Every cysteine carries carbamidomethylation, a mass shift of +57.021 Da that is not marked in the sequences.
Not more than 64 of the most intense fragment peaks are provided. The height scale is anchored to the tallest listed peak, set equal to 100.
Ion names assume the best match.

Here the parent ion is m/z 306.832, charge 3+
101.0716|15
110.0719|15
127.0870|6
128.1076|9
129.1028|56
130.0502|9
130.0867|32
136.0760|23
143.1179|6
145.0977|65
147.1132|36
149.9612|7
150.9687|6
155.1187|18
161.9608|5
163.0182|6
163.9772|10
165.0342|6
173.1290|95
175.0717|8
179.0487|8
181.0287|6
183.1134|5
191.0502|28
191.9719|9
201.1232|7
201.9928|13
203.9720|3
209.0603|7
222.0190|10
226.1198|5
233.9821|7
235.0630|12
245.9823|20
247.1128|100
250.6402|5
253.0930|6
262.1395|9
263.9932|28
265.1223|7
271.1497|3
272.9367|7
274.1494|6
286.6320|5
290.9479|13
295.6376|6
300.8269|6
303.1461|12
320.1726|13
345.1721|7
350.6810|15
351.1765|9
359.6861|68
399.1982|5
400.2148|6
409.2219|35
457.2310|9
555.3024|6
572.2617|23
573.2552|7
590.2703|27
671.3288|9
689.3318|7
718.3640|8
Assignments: 147.1132 y1 +K; 262.1395 y2 +D; 399.1982 y3 +H; 555.3024 y4 +R; 718.3640 y5 +Y; 359.6861 y5^2; 409.2219 y6^2 +V; 201.1232 b2 +TV; 129.1028 y1-18; 130.0867 y1-17; 350.6810 y5-18^2; 351.1765 y5-17^2; 400.2148 y6-18^2; 183.1134 b2-18; 320.1726 b5-18^2; 173.1290 a2; 300.8269 p-18^3; 457.2310 int. YRH; 572.2617 int. YRHD; 110.0719 imm H; 136.0760 imm Y
Candidate: TVYRHDK
Probability correct: 99%
Modifications: none; Formula: C40H63N13O12; Theoretical neutral mass: 917.4719 Da; Protein match: Ras-related protein Rab-3D (RAB3D, O95716); Position in protein: 63-69; Order not shown by the fragments: none

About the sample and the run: The sample originates from Homo sapiens. Experimental condition: material: colorectal tissue, microdissected cells (FFPE); clinical group: cancer. The peptides result from digestion with trypsin. The spectra were recorded with HCD fragmentation.